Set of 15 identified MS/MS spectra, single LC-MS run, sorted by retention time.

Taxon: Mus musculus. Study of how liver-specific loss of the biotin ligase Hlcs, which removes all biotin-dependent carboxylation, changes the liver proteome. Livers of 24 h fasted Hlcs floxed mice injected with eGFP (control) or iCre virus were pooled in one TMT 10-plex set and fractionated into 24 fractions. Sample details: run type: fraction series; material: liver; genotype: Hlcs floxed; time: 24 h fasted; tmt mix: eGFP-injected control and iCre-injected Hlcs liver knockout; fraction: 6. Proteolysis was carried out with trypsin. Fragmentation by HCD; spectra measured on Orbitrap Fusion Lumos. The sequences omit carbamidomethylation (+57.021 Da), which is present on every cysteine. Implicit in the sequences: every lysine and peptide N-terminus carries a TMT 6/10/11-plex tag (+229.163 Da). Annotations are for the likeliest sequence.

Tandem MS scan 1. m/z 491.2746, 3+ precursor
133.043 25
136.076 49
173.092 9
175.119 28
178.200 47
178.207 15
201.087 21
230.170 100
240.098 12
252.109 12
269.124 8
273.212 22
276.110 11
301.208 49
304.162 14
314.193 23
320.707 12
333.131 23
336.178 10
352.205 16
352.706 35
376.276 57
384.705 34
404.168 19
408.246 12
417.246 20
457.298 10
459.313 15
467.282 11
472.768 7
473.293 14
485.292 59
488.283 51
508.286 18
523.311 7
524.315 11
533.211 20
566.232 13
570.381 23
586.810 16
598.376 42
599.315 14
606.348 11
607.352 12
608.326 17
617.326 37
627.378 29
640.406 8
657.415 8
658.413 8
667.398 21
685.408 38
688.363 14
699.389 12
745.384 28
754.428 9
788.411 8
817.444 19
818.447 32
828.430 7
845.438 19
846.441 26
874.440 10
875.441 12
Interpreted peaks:
ion	m/z
y1	376.276
y3	627.378
y3^2	314.193
y5	874.440
b1	301.208
b3	485.292
b4	598.376
b5	685.408
b6	845.438
y2-NH3	473.293
b3-H2O	467.282
b5-H2O	667.398
a1	273.212
a3	457.298
a4	570.381
a5	657.415
a6	817.444
imm(C(cam))	133.043
intact tag	230.170
Assignment: APSLSCHNK
Assignment confidence: very high, 99%
Calculated monoisotopic mass: 1470.8019 Da; Precursor error: +0.1 ppm; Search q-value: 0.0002

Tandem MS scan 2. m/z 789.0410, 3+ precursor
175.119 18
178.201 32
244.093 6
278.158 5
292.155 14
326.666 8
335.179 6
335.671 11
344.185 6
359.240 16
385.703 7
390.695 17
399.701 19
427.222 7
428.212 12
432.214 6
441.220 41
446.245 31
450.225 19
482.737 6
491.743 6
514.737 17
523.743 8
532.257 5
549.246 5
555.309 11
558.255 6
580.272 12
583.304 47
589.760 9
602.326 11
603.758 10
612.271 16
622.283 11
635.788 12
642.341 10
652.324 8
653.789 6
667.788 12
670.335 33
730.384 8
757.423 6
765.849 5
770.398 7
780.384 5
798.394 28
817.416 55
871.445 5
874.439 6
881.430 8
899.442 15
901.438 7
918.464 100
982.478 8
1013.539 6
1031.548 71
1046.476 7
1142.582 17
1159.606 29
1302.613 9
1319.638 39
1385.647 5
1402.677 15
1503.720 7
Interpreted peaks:
ion	m/z
y1	175.119
y3	359.240
y5	602.326
y6	730.384
y7	817.416
y8	918.464
y9	1031.548
y10	1159.606
y11	1319.638
b2	446.245
b3	583.304
b3^2	292.155
b4	670.335
b4^2	335.671
b5	798.394
b5^2	399.701
b6	899.442
b6^2	450.225
b7	1046.476
b7^2	523.743
b8^2	603.758
b9^2	667.788
y8-NH3	901.438
y9-H2O	1013.539
y10-NH3	1142.582
y11-NH3	1302.613
y12-CH4SO	1402.677
y13-CH4SO	1503.720
b4-H2O	652.324
b4-H2O^2	326.666
b5-H2O	780.384
b5-H2O^2	390.695
b6-H2O	881.430
b6-H2O^2	441.220
b7-CH4SO	982.478
b7-H2O^2	514.737
b11-H2O^2	765.849
a3	555.309
a4	642.341
a5	770.398
a6	871.445
NE internal	244.093
NEAL internal	428.212
Assignment: SEHSQTM[Oxidation]CQLTSQNEALR
Assignment confidence: very high, 99%
Calculated monoisotopic mass: 2364.1001 Da; Precursor error: +0.5 ppm; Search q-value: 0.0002

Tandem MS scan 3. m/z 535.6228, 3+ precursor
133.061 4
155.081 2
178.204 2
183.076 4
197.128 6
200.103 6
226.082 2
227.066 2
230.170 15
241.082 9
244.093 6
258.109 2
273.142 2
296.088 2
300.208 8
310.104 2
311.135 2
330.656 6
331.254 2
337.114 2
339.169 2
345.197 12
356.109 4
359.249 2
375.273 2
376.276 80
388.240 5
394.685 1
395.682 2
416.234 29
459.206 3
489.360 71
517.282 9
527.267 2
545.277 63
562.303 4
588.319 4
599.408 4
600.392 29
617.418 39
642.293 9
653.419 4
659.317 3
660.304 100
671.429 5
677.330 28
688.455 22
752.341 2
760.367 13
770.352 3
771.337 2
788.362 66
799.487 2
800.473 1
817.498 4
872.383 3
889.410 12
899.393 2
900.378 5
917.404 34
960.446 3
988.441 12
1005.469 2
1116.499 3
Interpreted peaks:
ion	m/z
y1	376.276
y2	489.360
y3	617.418
y4	688.455
y5	817.498
b1	345.197
b2	416.234
b3	545.277
b4	660.304
b5	788.362
b6	917.404
b7	988.441
b8	1116.499
y1-NH3	359.249
y3-H2O	599.408
y3-NH3	600.392
y4-NH3	671.429
y5-H2O	799.487
y5-NH3	800.473
b3-H2O	527.267
b4-H2O	642.293
b5-H2O	770.352
b5-NH3	771.337
b6-H2O	899.393
b6-NH3	900.378
a2	388.240
a3	517.282
a5	760.367
a6	889.410
a7	960.446
AQ internal	200.103
DQ internal	244.093
QE internal	258.109
intact tag	230.170
Assignment: DAEDQEAQLK
Assignment confidence: very high, 99%
Calculated monoisotopic mass: 1603.8459 Da; Precursor error: +0.4 ppm; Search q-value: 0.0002

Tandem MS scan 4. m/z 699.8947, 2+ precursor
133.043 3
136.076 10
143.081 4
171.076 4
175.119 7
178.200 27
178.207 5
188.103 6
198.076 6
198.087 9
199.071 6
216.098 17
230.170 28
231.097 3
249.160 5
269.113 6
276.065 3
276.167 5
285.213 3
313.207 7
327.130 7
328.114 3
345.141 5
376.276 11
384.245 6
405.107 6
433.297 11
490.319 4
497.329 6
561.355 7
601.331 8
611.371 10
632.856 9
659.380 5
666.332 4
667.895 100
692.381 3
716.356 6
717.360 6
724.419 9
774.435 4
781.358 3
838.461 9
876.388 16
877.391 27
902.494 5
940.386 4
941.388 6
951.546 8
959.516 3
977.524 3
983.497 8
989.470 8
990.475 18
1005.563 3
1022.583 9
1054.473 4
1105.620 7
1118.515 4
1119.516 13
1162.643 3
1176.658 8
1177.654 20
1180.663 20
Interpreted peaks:
ion	m/z
y1	376.276
y2	433.297
y3	561.355
y4	724.419
y5	838.461
y6	951.546
y7	1022.583
y7-NH3	1005.563
b2-CH4SO	384.245
b3-CH4SO	497.329
b4-CH4SO	611.371
b5-CH4SO	774.435
b6-CH4SO	902.494
b7-CH4SO	959.516
prec-CH4SO^2	667.895
imm(Y)	136.076
intact tag	230.170
Assignment: M[Oxidation]ALNYQGK
Assignment confidence: high, 90%
Calculated monoisotopic mass: 1397.7743 Da; Precursor error: +0.4 ppm; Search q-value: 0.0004

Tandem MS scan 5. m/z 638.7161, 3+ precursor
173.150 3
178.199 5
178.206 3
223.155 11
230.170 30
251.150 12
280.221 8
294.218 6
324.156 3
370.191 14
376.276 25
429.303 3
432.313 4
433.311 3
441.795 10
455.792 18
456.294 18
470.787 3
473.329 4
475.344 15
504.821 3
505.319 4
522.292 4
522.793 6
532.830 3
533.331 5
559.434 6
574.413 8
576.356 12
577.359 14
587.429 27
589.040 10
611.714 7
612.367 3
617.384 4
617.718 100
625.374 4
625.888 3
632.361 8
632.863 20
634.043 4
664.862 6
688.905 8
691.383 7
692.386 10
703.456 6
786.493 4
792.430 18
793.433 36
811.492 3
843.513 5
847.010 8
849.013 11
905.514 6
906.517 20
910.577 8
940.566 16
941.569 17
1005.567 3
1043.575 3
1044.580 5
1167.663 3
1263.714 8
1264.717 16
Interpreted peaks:
ion	m/z
y1	376.276
y2	475.344
y3	574.413
y4	703.456
b1	587.429
b1^2	294.218
b4	910.577
b4^2	455.792
b6^2	532.830
y5-CH4SO	786.493
y6-CH4SO	843.513
y7-CH4SO	940.566
y10-CH4SO	1263.714
a1	559.434
prec-CH4SO^3	617.384
intact tag	230.170
b4^2+i	456.294
y7-CH4SO+i	941.569
Assignment: KPPEPGM[Oxidation]EVVK
Assignment confidence: very high, 99%
Calculated monoisotopic mass: 1913.1265 Da; Precursor error: +0.0 ppm; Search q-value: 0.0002

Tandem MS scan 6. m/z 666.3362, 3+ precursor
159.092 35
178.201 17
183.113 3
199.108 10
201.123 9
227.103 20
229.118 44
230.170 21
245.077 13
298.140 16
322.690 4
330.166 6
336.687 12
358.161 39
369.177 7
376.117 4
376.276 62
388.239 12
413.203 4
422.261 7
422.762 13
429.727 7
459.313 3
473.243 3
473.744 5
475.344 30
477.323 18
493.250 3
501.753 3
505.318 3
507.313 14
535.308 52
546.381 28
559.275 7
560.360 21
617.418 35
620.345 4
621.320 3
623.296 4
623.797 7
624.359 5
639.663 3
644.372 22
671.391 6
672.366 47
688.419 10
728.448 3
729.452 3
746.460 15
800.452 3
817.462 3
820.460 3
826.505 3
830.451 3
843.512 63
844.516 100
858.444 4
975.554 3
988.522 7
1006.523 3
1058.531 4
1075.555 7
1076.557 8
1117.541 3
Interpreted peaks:
ion	m/z
y1	376.276
y2	477.323
y3	624.359
b2	388.239
b3	535.308
b4	672.366
b4^2	336.687
b5	858.444
b5^2	429.727
b6^2	473.243
b7^2	501.753
b9^2	623.296
y2-H2O	459.313
y3-CH4SO	560.360
y4-CH4SO	688.419
y5-CH4SO	817.462
y7-CH4SO	988.522
y8-CH4SO	1075.555
a3	507.313
a4	644.372
a5	830.451
imm(W)	159.092
intact tag	230.170
y8-CH4SO+i	1076.557
Assignment: GTFHWSGNEQM[Oxidation]TK
Assignment confidence: very high, 99%
Calculated monoisotopic mass: 1995.9878 Da; Precursor error: -0.5 ppm; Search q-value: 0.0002

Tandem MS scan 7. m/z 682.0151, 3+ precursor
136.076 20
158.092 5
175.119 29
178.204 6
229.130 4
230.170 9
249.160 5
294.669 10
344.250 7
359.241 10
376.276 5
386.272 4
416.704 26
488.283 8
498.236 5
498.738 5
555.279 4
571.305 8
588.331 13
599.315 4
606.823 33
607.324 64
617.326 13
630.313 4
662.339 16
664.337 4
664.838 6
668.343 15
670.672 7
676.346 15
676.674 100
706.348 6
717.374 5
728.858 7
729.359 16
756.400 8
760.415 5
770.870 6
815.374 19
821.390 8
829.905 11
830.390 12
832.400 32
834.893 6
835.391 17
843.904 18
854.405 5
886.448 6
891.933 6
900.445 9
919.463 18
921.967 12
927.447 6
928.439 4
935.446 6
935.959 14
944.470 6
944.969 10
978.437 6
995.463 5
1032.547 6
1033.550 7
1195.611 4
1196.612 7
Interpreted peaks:
ion	m/z
y1	175.119
y3	359.241
y4	488.283
y5	617.326
y9^2	606.823
y10^2	664.337
y11^2	728.858
b1	386.272
b3	588.331
b3^2	294.669
b4	717.374
b5	832.400
b5^2	416.704
b6	995.463
b6^2	498.236
y1-NH3	158.092
y2-NH3	229.130
y5-H2O	599.315
y6-NH3	756.400
y7-NH3	919.463
y8-NH3	1032.547
y9-NH3	1195.611
b3-NH3	571.305
b5-NH3	815.374
b6-NH3	978.437
b11-NH3^2	834.893
prec-NH3^3	676.346
imm(Y)	136.076
intact tag	230.170
b6^2+i	498.738
y10^2+i	664.838
y8-NH3+i	1033.550
Assignment: RSDEDYLYREELAR
Assignment confidence: very high, 99%
Calculated monoisotopic mass: 2043.0224 Da; Precursor error: +0.5 ppm; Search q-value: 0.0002

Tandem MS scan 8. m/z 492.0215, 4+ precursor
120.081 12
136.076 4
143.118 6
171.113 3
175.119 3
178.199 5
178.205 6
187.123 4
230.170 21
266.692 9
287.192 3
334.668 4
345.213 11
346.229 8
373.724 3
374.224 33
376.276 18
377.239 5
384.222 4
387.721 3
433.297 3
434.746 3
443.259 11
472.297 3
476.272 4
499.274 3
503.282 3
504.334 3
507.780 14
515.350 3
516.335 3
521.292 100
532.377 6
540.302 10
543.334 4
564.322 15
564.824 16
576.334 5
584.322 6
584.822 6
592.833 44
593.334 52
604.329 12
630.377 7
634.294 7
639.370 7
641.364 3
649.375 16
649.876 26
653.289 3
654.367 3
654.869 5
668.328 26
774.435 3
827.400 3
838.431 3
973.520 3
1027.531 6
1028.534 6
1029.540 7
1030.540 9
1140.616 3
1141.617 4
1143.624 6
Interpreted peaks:
ion	m/z
y1	376.276
y2	532.377
y2^2	266.692
y5^2	443.259
y6^2	507.780
y7^2	564.322
y8^2	592.833
y9^2	649.375
b1	287.192
b2	374.224
b3	521.292
b4	668.328
b6	838.431
y2-NH3	515.350
y3-NH3	630.377
y4-NH3^2	384.222
y5-NH3^2	434.746
y8-NH3^2	584.322
b3-H2O	503.282
b4-CH4SO	604.329
b6-CH4SO	774.435
a2	346.229
LG-CO internal	143.118
LG internal	171.113
imm(F)	120.081
intact tag	230.170
y7^2+i	564.824
y8-NH3^2+i	584.822
y8^2+i	593.334
Assignment: GSFM[Oxidation]LGLETHDRK
Assignment confidence: very high, 99%
Calculated monoisotopic mass: 1964.0555 Da; Precursor error: +0.7 ppm; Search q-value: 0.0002

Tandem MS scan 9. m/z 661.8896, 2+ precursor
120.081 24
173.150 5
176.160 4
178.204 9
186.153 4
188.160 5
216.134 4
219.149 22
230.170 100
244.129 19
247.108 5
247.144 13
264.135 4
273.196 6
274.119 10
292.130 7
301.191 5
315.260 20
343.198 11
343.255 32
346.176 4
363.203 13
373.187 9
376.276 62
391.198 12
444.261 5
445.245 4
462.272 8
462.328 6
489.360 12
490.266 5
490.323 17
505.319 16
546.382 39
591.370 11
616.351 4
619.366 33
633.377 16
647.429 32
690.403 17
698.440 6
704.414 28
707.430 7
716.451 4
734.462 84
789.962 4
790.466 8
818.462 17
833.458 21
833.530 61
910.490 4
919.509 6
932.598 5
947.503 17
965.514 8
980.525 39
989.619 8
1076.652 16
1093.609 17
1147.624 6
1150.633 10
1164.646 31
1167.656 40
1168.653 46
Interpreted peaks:
ion	m/z
y1	376.276
y2	505.319
y3	633.377
y4	704.414
y5	833.458
y6	980.525
b1	343.255
b2	490.323
b3	619.366
b4	690.403
b5	818.462
b6	947.503
y3-NH3	616.351
a1	315.260
a2	462.328
a3	591.370
a5	790.466
a6	919.509
imm(F)	120.081
intact tag	230.170
Assignment: LFEAQEK
Assignment confidence: very high, 99%
Calculated monoisotopic mass: 1321.7647 Da; Precursor error: -0.1 ppm; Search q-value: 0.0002

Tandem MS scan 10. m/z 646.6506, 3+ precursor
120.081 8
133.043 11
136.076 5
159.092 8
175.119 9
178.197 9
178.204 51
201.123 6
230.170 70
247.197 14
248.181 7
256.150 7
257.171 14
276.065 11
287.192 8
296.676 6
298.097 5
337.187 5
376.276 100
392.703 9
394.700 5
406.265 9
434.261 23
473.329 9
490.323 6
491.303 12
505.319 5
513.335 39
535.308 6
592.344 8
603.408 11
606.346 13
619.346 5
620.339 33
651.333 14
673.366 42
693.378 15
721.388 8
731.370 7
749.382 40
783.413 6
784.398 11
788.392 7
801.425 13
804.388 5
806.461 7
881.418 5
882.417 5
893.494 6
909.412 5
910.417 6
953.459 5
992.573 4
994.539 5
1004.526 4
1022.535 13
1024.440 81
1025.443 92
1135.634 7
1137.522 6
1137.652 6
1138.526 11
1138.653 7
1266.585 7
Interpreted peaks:
ion	m/z
y1	376.276
y2	513.335
y2^2	257.171
y3	673.366
y3^2	337.187
y4	801.425
b1	287.192
b2	434.261
b3	620.339
b4	749.382
b5	909.412
b6	1024.440
b7	1137.522
y4-H2O	783.413
y4-NH3	784.398
y4-NH3^2	392.703
b4-H2O	731.370
a2	406.265
a3	592.344
a4	721.388
a5	881.418
CD internal	276.065
CH internal	298.097
imm(F)	120.081
imm(C(cam))	133.043
imm(W)	159.092
intact tag	230.170
a5+i	882.417
b6+i	1025.443
Assignment: GFWECDIQCHK
Assignment confidence: very high, 99%
Calculated monoisotopic mass: 1936.9330 Da; Precursor error: -1.5 ppm; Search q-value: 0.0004

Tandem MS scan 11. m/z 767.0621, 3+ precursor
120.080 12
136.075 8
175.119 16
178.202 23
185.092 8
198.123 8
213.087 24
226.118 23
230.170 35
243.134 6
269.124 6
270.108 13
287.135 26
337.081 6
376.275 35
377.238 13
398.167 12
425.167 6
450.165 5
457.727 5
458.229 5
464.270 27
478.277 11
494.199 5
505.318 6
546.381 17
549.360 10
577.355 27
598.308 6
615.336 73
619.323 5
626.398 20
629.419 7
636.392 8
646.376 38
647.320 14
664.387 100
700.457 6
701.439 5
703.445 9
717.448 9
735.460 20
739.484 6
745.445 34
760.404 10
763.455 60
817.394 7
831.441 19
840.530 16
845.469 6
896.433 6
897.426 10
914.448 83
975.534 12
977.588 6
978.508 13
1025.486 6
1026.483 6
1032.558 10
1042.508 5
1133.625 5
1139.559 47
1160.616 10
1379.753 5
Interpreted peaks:
ion	m/z
y1	175.119
y4	478.277
y5	615.336
y7	817.394
y8	914.448
y8^2	457.727
y9	1042.508
y10	1139.559
b1	377.238
b2	464.270
b3	577.355
b4	664.387
b5	763.455
b7	975.534
b8	1032.558
b9	1160.616
y5-NH3	598.308
y8-H2O	896.433
y8-NH3	897.426
y9-NH3	1025.486
b4-H2O	646.376
b5-H2O	745.445
a3	549.360
a4	636.392
a5	735.460
PS internal	185.092
QP-CO internal	198.123
PD internal	213.087
QP internal	226.118
PDG internal	270.108
PDGQ internal	398.167
PSDHG internal	494.199
imm(F)	120.080
intact tag	230.170
y8^2+i	458.229
y9-NH3+i	1026.483
Assignment: FSISVPDGQPQPSDHGVFR
Assignment confidence: very high, 99%
Calculated monoisotopic mass: 2298.1596 Da; Precursor error: +2.1 ppm; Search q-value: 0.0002

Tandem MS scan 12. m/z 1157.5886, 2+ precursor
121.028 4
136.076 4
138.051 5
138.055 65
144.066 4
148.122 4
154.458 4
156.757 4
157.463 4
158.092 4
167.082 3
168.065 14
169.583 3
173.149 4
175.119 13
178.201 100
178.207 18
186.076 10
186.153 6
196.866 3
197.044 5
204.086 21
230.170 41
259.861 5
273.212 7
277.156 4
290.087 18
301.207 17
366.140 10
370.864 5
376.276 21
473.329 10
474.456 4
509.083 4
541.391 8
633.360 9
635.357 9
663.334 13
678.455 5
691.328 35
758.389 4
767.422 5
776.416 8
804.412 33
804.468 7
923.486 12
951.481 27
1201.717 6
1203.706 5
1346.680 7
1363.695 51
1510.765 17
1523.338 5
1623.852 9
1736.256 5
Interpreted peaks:
ion	m/z
y1	175.119
y13	1363.695
y14	1510.765
y15	1623.852
b1	301.207
b4	691.328
b5	804.412
b6	951.481
y1-NH3	158.092
y13-NH3	1346.680
a1	273.212
a4	663.334
a5	776.416
a6	923.486
intact tag	230.170
Assignment: ATCELFPNQSFLASGSSIR
Assignment confidence: high, 90%
Calculated monoisotopic mass: 2313.1626 Da; Precursor error: +0.0 ppm; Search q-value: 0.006

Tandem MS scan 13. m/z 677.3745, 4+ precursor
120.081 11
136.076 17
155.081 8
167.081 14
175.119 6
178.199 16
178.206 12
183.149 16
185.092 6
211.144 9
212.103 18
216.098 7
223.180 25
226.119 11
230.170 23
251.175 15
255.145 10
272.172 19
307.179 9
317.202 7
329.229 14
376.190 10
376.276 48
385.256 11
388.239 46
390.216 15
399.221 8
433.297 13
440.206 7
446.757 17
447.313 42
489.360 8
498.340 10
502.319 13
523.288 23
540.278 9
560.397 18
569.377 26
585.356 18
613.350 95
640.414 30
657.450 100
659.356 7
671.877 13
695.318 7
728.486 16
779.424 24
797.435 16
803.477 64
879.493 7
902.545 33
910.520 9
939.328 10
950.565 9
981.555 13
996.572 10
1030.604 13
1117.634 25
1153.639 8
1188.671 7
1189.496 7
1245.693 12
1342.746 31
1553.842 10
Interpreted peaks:
ion	m/z
y1	175.119
y2	272.172
y3	385.256
y4	498.340
y5	569.377
y6	640.414
y7	803.477
y8	902.545
y9	1030.604
y10	1117.634
y11	1188.671
y12	1245.693
y13	1342.746
y13^2	671.877
y15	1553.842
b1	317.202
b2	388.239
b4	613.350
b6	797.435
b7	910.520
b8	981.555
b10	1153.639
y2-NH3	255.145
b6-H2O	779.424
a4	585.356
PG internal	155.081
PS-H2O internal	167.081
LP-CO internal	183.149
PS internal	185.092
LP internal	211.144
PN internal	212.103
SQ internal	216.098
PQ internal	226.119
PQPSL internal	523.288
PGASQV internal	540.278
imm(Y)	136.076
intact tag	230.170
Assignment: SAPQPSLAATPNPGASQVYAALLPR
Assignment confidence: very high, 99%
Calculated monoisotopic mass: 2705.4704 Da; Precursor error: -0.5 ppm; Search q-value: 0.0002

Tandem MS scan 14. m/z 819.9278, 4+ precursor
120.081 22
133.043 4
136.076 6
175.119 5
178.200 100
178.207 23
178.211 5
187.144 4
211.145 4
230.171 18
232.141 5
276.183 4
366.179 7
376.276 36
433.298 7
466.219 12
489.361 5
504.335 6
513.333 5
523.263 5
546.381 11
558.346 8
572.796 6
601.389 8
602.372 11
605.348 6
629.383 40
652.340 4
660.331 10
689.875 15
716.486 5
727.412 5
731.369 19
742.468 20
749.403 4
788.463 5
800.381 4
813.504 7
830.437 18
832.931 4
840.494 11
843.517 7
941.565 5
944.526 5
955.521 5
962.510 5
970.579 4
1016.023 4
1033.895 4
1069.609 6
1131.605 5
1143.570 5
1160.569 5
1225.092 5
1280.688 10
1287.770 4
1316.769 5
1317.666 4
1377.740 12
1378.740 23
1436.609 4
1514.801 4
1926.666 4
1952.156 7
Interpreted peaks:
ion	m/z
y1	175.119
y6	727.412
y7	840.494
y8	955.521
y11	1280.688
y12	1377.740
y13	1514.801
b4	558.346
b5	629.383
b6	742.468
b7	813.504
b8	941.565
y17-H2O^2	962.510
a5	601.389
imm(F)	120.081
imm(C(cam))	133.043
intact tag	230.171
Assignment: LGGTALAQCFSQLGEHPPDLDLPENLVR
Assignment confidence: high, 90%
Calculated monoisotopic mass: 3275.6812 Da; Precursor error: +0.3 ppm; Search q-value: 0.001

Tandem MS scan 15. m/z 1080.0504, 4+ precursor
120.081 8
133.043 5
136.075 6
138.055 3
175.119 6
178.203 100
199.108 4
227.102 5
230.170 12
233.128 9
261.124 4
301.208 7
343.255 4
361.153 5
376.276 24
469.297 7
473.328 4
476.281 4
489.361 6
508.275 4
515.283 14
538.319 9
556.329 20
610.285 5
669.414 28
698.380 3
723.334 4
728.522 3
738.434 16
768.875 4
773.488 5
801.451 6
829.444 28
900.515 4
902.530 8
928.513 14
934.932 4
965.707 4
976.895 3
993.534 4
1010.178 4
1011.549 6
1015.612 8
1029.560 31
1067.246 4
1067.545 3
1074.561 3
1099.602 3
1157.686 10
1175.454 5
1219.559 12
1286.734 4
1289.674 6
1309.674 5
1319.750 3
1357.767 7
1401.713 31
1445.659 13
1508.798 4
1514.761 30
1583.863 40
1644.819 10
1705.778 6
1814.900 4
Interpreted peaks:
ion	m/z
y1	175.119
y4	476.281
y7	773.488
y8	902.530
y9	1015.612
y11	1157.686
y12	1286.734
y13	1357.767
y15	1583.863
y21^2	1309.674
y23^2	1401.713
y25^2	1514.761
y25^3	1010.178
y27^2	1644.819
b1	301.208
b3	469.297
b4	556.329
b5	669.414
b6	829.444
b7	928.513
b8	1029.560
b10	1289.674
b4-H2O	538.319
b8-H2O	1011.549
a6	801.451
a7	900.515
TP internal	199.108
PE internal	227.102
PY-CO internal	233.128
PY internal	261.124
SLC internal	361.153
imm(C(cam))	133.043
imm(Y)	136.075
intact tag	230.170
Assignment: APASLCVTPYPEPSECSWKDPEAEAALELALSITR
Assignment confidence: very high, 99%
Calculated monoisotopic mass: 4316.1751 Da; Precursor error: -0.6 ppm; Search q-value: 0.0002